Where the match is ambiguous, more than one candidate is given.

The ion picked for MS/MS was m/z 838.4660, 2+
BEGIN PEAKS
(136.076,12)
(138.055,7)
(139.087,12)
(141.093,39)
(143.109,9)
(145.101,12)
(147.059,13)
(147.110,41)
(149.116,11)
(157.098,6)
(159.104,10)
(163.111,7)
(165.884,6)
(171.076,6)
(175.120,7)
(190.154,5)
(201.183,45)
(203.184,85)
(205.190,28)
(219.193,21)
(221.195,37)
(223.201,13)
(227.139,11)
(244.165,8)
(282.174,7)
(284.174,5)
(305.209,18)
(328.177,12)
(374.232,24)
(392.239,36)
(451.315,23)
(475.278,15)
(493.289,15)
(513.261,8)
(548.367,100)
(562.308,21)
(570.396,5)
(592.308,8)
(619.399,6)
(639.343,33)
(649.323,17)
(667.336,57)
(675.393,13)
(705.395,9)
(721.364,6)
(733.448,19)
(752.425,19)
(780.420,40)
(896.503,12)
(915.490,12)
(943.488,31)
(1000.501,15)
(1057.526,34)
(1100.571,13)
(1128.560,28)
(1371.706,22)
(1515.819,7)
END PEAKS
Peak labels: 451.315 y1 +K(+304.21), 548.367 y2 +P, 619.399 y3 +A, 733.448 y5 +GG, 896.503 y6 +Y, 392.239 b1 +(+304.21)-S, 493.289 b2 +T, 667.336 b3 +C(+71.04), 780.420 b4 +I, 943.488 b5 +Y, 1000.501 b6 +G, 1057.526 b7 +G, 1128.560 b8 +A, 475.278 b2-H2O, 649.323 b3-H2O, 639.343 a3, 752.425 a4, 915.490 a5, 1100.571 a8, 136.076 immonium Y, 305.209 cleaved tag
Best match: (+304.21)-STC(+71.04)IYGGAPK(+304.21)
Reliability: 0.90
Molecular formula: C60[13C]14H122N18[15N]2O21S | Share of listed intensity explained: 48% | Bond coverage: 9 of 9 | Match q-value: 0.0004 | Measured neutral mass: 1674.917 Da | Residues whose order the peaks leave open: none

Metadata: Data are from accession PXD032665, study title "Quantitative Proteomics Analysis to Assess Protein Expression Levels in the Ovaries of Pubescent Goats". Material from Capra hircus was analysed. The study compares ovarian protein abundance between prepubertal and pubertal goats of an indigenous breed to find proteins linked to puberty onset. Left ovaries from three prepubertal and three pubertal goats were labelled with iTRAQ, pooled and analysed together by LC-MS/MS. The sample: strain: Anhui white goat; material: ovary; itraq mix: prepubertal and pubertal ovaries. Peptides were produced with trypsin as the protease. What were the spectra measured on? Q Exactive HF.